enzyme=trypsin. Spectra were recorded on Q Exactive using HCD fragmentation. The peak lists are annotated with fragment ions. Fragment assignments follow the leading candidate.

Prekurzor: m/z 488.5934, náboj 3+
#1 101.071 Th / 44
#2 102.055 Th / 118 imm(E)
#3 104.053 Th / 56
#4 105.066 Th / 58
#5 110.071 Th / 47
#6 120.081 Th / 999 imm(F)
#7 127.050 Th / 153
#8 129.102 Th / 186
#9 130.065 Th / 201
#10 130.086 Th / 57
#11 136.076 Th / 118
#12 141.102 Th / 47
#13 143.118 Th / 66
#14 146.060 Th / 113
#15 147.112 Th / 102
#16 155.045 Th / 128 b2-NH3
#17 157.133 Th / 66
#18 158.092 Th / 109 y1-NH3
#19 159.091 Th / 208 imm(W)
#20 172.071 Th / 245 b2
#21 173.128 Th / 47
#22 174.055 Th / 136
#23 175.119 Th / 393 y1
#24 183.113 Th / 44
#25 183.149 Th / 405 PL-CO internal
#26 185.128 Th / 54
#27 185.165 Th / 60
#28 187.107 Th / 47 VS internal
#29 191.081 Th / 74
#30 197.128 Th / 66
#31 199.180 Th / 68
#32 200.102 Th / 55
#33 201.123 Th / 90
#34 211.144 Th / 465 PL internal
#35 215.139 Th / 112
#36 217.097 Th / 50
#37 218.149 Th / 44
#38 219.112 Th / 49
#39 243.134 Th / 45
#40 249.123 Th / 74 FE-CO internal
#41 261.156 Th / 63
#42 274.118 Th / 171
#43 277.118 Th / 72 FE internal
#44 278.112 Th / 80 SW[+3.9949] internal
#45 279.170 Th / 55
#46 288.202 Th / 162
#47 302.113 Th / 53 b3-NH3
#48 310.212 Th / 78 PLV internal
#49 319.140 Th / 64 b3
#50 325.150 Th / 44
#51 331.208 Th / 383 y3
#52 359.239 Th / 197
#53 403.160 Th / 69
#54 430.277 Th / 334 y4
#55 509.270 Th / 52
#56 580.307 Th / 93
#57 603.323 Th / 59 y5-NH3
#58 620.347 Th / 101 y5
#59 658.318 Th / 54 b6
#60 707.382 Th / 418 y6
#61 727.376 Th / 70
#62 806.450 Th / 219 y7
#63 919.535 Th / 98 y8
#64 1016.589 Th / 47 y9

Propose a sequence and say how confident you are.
{"GNFEPLVSW[+3.9949]VGVR": "90%"}

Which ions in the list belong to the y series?
y1, y3, y4, y5, y6, y7, y8 and y9.

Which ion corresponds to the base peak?
m/z 120.081: imm(F), the immonium ion of phenylalanine.

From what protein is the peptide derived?
Pyruvate synthase subunit PorA (Pyruvate oxidoreductasealpha chain) (POR) (Pyruvic-ferredoxin oxidoreductase subunit alpha) (COPRO5265_1197, B5Y9Q8, Coprothermobacter proteolyticus), residues 379 to 391.

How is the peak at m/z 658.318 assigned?
That peak, m/z 658.318, is b6: the first 6 residues (GNFEPL), charge 1+.